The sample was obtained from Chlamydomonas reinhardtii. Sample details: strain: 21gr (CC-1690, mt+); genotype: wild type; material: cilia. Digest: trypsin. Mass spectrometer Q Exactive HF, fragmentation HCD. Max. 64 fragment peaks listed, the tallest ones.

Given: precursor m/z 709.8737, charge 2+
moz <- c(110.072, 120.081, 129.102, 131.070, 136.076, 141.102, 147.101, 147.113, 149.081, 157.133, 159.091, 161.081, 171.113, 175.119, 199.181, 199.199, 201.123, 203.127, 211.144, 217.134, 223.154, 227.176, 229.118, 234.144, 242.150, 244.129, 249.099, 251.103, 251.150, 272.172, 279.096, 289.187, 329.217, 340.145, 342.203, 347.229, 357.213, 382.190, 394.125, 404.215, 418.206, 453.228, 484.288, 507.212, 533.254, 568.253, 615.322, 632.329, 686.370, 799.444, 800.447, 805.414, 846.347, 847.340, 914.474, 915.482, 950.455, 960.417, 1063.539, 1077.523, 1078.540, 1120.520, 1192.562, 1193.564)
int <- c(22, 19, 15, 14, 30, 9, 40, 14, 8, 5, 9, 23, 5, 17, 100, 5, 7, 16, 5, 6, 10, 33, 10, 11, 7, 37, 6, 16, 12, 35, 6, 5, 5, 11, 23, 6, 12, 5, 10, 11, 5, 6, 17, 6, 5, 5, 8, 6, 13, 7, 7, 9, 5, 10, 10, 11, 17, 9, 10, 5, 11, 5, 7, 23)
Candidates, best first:
- LLDYDIAMHISK [99%]
Modifications: none; Chemical formula: C64H103N15O19S; Calculated mass: 1417.7275 Da; Intensity explained: 43%; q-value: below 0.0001; Residues whose order the peaks leave open: none
Marked peaks: imm(H) 110.072, y1-H2O+ 129.102, imm(Y) 136.076, y1+ 147.113, a2+ 199.181, b2+ 227.176, y2+ 234.144, y3-H2O+ 329.217, AMH internal 340.145, b3+ 342.203, y3+ 347.229, MHI internal 382.190, DYD internal 394.125, IAMH internal 453.228, y4+ 484.288, y5+ 615.322, y6+ 686.370, y7+ 799.444, y7+ 13C 800.447, y8+ 914.474, y9+ 1077.523, y10+ 1192.562